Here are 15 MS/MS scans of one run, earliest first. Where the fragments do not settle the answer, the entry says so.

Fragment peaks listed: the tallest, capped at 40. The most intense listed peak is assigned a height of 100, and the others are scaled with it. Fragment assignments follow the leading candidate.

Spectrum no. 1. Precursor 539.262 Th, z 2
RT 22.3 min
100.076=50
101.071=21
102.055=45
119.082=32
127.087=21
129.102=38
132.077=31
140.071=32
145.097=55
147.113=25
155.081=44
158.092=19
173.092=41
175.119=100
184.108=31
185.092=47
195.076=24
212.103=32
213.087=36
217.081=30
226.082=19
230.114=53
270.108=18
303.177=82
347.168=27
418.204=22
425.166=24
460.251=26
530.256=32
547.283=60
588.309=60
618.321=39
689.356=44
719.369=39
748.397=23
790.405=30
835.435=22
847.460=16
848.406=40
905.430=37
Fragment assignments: 101.07 is a1 | 102.06 is Imm-E | 158.09 is y1-NH3 | 175.12 is y1 | 212.10 is b2-H2O | 213.09 is b2-NH3 | 230.11 is b2 | 347.17 is y3 | 460.25 is y4 | 530.26 is parent-H2O^2+ | 547.28 is y5 | 618.32 is y6 | 719.37 is y7 | 848.41 is y8
Candidate: QTETASLGDR (prob. 99%)
Calculated monoisotopic mass: 1076.5098 Da
Measured neutral mass: 1076.509 Da

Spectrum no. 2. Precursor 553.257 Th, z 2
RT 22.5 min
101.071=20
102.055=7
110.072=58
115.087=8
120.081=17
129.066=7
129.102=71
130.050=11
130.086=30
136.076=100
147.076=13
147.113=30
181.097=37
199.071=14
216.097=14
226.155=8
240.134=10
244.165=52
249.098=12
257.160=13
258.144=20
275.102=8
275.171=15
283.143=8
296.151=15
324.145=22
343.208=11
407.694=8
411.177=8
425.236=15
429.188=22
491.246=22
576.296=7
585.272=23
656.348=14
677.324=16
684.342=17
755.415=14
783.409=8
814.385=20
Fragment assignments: 101.07 is Imm-Q | 102.06 is Imm-E | 110.07 is Imm-H | 129.10 is y1-H2O | 130.09 is y1-NH3 | 136.08 is Imm-Y | 147.11 is y1 | 257.16 is y2-H2O | 258.14 is y2-NH3 | 275.10 is b2-NH3 | 275.17 is y2 | 296.15 is int HW-CO | 324.15 is int HW | 407.69 is y6^2+ | 411.18 is b3-H2O | 429.19 is b3 | 491.25 is y4 | 677.32 is y5 | 814.39 is y6
Candidate: YQHWSEQK (prob. 90%)
Calculated monoisotopic mass: 1104.4989 Da
Measured neutral mass: 1104.499 Da

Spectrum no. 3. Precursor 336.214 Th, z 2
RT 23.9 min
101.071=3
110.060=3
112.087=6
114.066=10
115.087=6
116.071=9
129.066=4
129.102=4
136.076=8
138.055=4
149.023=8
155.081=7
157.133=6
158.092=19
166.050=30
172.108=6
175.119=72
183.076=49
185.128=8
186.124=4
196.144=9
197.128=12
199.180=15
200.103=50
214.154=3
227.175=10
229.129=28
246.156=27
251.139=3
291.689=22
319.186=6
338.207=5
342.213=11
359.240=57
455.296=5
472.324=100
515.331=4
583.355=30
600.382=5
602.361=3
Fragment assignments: 101.07 is int AG-CO | 112.09 is Imm-R-NH3 | 115.09 is a2 | 129.07 is int AG | 157.13 is int LA-CO | 158.09 is y1-NH3 | 172.11 is a3 | 175.12 is y1 | 185.13 is int LA | 200.10 is b3 | 342.21 is y3-NH3 | 359.24 is y3 | 455.30 is y4-NH3 | 472.32 is y4 | 583.36 is y6-NH3 | 600.38 is y6
Candidate: AAGLALR (prob. 40%)
Measured neutral mass: 670.413 Da

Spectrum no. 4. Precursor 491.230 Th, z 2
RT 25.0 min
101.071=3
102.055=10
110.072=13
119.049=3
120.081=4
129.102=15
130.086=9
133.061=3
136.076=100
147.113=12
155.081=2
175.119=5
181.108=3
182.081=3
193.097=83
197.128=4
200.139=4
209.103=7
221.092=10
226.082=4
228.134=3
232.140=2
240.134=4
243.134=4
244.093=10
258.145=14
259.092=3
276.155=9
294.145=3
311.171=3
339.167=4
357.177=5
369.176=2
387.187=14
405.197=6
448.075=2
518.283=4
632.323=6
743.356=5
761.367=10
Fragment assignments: 102.06 is Imm-E | 129.10 is y1-H2O | 130.09 is y1-NH3 | 136.08 is Imm-Y | 147.11 is y1 | 193.10 is a2 | 200.14 is int NI-CO | 221.09 is b2 | 226.08 is int EN-H2O | 228.13 is int NI | 243.13 is int IE | 244.09 is int EN | 258.15 is y2-H2O | 259.09 is int EE | 276.16 is y2 | 339.17 is int ENI-H2O | 357.18 is int ENI | 387.19 is y3-H2O | 405.20 is y3 | 518.28 is y4 | 632.32 is y5 | 743.36 is y6-H2O | 761.37 is y6
Candidate: GYENIEEK (prob. 98%)
Calculated monoisotopic mass: 980.4451 Da
Organism: Synechococcus elongatus
Measured neutral mass: 980.445 Da

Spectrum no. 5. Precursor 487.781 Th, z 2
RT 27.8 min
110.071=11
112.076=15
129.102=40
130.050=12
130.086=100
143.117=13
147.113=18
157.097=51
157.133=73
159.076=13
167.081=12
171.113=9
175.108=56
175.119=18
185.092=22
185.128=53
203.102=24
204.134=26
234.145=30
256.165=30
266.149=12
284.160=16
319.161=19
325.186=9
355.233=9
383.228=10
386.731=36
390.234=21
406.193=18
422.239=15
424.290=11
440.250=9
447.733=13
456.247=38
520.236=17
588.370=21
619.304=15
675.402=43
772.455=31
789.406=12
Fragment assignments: 129.10 is y1-H2O | 130.09 is y1-NH3 | 147.11 is y1 | 157.10 is int VG | 175.11 is a2 | 185.09 is b2-H2O | 203.10 is b2 | 234.15 is y2 | 256.17 is int VVG | 266.15 is int PSV-H2O | 284.16 is int PSV | 355.23 is int VVGV | 383.23 is int PSVV | 386.73 is y8^2+ | 390.23 is y4 | 440.25 is int PSVVG | 588.37 is y6 | 675.40 is y7 | 772.46 is y8
Candidate: TTPSVVGVSK (prob. 90%)
Calculated monoisotopic mass: 973.5444 Da
Measured neutral mass: 973.547 Da

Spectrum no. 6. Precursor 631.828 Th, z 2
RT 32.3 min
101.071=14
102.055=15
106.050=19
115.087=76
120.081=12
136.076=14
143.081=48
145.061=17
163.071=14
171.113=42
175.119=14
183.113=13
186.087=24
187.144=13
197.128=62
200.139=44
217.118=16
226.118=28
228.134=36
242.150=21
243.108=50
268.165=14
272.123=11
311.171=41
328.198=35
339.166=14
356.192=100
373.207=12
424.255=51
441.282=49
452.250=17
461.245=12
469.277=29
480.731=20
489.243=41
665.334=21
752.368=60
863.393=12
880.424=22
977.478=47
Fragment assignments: 101.07 is Imm-Q | 120.08 is Imm-F | 175.12 is y1 | 187.14 is a2 | 197.13 is b2-H2O | 268.17 is b3-H2O | 461.25 is y4 | 480.73 is y9-NH3^2+ | 489.24 is y9^2+ | 665.33 is y6 | 752.37 is y7 | 863.39 is y8-NH3 | 880.42 is y8 | 977.48 is y9
Candidate: LTAPQSGFSQAR (prob. 98%)
Calculated monoisotopic mass: 1261.6415 Da
Measured neutral mass: 1261.641 Da

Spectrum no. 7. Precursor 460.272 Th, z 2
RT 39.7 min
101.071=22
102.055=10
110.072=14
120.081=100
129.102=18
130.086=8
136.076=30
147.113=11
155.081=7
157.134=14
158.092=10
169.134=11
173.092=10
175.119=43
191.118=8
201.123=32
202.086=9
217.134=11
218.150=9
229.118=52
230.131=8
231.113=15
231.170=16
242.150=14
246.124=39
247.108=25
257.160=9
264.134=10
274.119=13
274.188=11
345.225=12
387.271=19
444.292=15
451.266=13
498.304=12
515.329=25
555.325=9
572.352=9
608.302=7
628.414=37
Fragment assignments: 101.07 is a1 | 136.08 is Imm-Y | 158.09 is y1-NH3 | 175.12 is y1 | 257.16 is y2-NH3 | 264.13 is a2 | 274.12 is b2-H2O | 274.19 is y2 | 387.27 is y3 | 451.27 is parent-H2O^2+ | 498.30 is y4-NH3 | 515.33 is y4 | 628.41 is y5
Candidate: QYLQIVR (prob. 95%)
Calculated monoisotopic mass: 918.5287 Da
Organism: Synechococcus elongatus
Measured neutral mass: 918.529 Da

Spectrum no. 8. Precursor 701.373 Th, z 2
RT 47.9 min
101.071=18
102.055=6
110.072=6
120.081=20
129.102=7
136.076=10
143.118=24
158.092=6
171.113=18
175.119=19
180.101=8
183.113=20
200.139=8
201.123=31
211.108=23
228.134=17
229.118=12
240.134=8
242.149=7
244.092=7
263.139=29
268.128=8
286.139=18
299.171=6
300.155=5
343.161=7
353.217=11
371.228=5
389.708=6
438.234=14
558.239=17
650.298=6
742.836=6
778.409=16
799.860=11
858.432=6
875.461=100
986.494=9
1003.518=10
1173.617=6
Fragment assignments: 101.07 is Imm-Q | 102.06 is a1 | 136.08 is Imm-Y | 143.12 is int GL-CO | 158.09 is y1-NH3 | 171.11 is int GL | 175.12 is y1 | 201.12 is a2 | 211.11 is b2-H2O | 229.12 is b2 | 242.15 is int LQ | 268.13 is b3-H2O | 286.14 is b3 | 299.17 is int GLQ | 389.71 is y6^2+ | 438.23 is y7^2+ | 778.41 is y6 | 858.43 is y7-NH3 | 875.46 is y7 | 986.49 is y8-NH3 | 1003.52 is y8 | 1173.62 is y10
Candidate: EVGLQPPTEIYR (prob. 98%)
Calculated monoisotopic mass: 1400.7300 Da
Measured neutral mass: 1400.731 Da

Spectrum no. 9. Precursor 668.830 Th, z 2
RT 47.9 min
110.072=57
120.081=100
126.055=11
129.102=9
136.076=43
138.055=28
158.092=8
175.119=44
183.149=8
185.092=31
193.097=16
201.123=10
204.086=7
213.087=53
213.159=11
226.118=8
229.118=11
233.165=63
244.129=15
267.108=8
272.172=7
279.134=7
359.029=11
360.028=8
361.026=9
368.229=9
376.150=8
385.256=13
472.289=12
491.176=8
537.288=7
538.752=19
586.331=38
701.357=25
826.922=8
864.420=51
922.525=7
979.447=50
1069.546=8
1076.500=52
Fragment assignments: 120.08 is Imm-F | 136.08 is Imm-Y | 158.09 is y1-NH3 | 175.12 is y1 | 185.09 is int SP | 213.09 is int PD | 233.17 is a2 | 368.23 is y3-NH3 | 376.15 is int PDY | 385.26 is y3 | 472.29 is y4 | 491.18 is int PDYD | 538.75 is y9^2+ | 586.33 is y5 | 701.36 is y6 | 864.42 is y7 | 979.45 is y8 | 1076.50 is y9
Candidate: FIPDYDNSPLR (prob. 99%)
Calculated monoisotopic mass: 1335.6459 Da
Measured neutral mass: 1335.645 Da

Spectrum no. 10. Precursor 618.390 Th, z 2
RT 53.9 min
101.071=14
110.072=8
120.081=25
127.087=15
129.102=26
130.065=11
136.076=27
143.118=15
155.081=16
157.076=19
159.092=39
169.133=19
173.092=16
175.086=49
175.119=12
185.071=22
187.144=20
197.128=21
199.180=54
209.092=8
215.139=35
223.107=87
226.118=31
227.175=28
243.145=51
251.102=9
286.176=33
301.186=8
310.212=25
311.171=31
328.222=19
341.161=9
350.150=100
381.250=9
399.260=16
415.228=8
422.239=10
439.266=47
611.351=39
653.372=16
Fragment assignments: no assignments
Candidate: no peptide assigned
Measured neutral mass: 1234.765 Da

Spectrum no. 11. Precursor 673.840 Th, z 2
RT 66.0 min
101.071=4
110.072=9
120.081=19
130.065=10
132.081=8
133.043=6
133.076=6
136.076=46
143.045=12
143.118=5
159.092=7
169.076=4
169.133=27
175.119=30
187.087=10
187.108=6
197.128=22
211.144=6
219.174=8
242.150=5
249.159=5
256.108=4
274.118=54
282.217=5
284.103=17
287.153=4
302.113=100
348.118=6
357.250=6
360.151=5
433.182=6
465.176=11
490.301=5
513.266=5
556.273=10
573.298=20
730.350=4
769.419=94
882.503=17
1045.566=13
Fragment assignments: 136.08 is Imm-Y | 159.09 is Imm-W | 169.13 is int PV-CO | 175.12 is y1 | 187.11 is int VS | 197.13 is int PV | 211.14 is int LP | 274.12 is a2 | 284.10 is b2-H2O | 287.15 is y5^2+ | 302.11 is b2 | 360.15 is y3-NH3 | 465.18 is b3 | 556.27 is y5-NH3 | 573.30 is y5 | 769.42 is y7 | 882.50 is y8 | 1045.57 is y9
Candidate: DWYLPVPVSDR (prob. 90%)
Calculated monoisotopic mass: 1345.6667 Da
Measured neutral mass: 1345.665 Da

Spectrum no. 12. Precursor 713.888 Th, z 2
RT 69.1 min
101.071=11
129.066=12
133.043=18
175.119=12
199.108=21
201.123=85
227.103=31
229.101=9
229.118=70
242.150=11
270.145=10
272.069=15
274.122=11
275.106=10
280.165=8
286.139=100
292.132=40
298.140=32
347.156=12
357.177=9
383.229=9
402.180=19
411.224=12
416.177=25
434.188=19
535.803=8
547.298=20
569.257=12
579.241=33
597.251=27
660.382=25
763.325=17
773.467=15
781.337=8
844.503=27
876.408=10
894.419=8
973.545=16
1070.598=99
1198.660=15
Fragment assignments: no assignments
Candidate: none found
Measured neutral mass: 1425.761 Da

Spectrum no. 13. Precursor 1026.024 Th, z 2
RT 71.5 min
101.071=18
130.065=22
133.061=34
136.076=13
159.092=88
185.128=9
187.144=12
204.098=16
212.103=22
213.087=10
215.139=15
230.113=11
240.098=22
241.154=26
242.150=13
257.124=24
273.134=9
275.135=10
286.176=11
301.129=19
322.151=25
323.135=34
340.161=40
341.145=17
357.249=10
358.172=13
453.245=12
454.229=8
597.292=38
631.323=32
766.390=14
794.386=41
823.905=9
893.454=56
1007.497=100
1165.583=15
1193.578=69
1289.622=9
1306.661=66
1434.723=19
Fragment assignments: no assignments
Candidate: unknown
Measured neutral mass: 2050.033 Da

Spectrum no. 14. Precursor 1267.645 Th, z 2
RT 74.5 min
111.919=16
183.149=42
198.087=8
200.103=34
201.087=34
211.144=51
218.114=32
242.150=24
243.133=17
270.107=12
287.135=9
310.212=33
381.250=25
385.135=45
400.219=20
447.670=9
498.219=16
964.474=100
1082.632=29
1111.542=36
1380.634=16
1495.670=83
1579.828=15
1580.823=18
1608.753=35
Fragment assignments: no assignments
Candidate: unknown
Measured neutral mass: 2533.275 Da

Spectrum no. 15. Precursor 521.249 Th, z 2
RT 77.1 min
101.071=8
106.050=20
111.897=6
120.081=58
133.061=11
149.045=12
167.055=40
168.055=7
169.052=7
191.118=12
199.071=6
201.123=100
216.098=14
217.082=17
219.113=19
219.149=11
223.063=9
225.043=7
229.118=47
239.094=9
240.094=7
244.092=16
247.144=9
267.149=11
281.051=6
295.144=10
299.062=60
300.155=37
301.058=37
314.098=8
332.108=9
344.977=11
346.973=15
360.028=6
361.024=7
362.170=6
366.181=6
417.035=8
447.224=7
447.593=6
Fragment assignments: no assignments
Candidate: no confident match
Measured neutral mass: 1040.483 Da

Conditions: The biological source of the sample is Synechococcus elongatus PCC 7942 = FACHB-805. Sample conditions: strain: PCC 7942; material: isolated thylakoid membranes; genotype: wild type; medium: BG11; treatment: growth light (40 µmol photons m-2 s-1); time: 14 days. Proteolysis: trypsin. Analysis was carried out on Q Exactive.